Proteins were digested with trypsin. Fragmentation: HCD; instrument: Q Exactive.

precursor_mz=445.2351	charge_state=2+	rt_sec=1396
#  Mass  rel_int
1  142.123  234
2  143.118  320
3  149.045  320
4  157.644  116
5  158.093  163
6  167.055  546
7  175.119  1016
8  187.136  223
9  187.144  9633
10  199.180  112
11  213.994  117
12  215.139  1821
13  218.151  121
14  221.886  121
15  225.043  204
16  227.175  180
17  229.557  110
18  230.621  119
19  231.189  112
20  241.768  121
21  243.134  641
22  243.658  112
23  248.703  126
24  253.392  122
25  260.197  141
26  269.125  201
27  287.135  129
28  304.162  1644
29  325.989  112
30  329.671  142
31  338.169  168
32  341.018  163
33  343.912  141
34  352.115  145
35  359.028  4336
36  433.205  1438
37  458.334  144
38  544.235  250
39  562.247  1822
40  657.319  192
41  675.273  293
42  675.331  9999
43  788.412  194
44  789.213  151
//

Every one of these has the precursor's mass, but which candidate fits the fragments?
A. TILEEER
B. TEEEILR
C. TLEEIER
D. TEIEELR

Option A.

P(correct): 99%
Assigned peaks: [(175.119, "y1"), (304.162, "y2"), (433.205, "y3"), (562.247, "y4"), (675.331, "y5"), (338.169, "y5^2"), (788.412, "y6"), (215.139, "b2"), (158.093, "y1-17"), (287.135, "y2-17"), (544.235, "y4-18"), (657.319, "y5-18"), (187.144, "a2"), (199.180, "internal IL-28"), (227.175, "internal IL"), (243.134, "internal LE")]